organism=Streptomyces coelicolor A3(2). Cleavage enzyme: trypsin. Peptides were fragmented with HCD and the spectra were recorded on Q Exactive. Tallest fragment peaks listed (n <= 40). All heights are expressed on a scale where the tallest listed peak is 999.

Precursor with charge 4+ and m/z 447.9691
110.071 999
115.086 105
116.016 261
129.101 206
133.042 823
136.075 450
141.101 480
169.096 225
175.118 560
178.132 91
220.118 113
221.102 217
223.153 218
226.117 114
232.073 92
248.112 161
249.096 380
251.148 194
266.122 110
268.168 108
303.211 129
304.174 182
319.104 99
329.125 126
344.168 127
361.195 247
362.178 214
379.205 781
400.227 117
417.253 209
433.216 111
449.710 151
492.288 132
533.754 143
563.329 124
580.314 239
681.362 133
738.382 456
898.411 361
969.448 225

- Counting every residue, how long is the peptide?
  15 residues in total.

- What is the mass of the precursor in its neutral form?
  1787.847 Da, obtained as 4 × (m/z − 1.00728).

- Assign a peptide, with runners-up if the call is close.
  LQHIAC(cam)PAC(cam)GTYNKR
P(correct): 99%
Lower-ranked matches: none found

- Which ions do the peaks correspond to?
  imm. H = 110.07; imm. C(cam) = 133.04; imm. Y = 136.08; int(PA-CO) = 141.10; int(PA) = 169.10; y1+ = 175.12; int(HI-CO) = 223.15; int(AC(cam)) = 232.07; int(HI) = 251.15; int(QH) = 266.12; y2+ = 303.21; int(C(cam)GT) = 319.10; int(AC(cam)P) = 329.13; b3-H2O+ = 361.20; b6++ = 362.18; b3+ = 379.21; y3-NH3+ = 400.23; y3+ = 417.25; y7++ = 449.71; b4+ = 492.29; y9++ = 533.75; b5+ = 563.33; y4+ = 580.31; y5+ = 681.36; y6+ = 738.38; y7+ = 898.41; y8+ = 969.45

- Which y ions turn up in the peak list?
  y1, y2, y3, y4, y5, y6, y7, y8 and y9.

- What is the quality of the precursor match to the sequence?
  The calculated value is m/z 447.9713, and the resulting error is -4.8 ppm.

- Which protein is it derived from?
  Large ribosomal subunit protein bL32A (rpmF1, Q9ZBQ8), residues 38 to 52.

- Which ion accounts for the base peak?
  Peak m/z 110.071 -> imm. H: the immonium ion of histidine.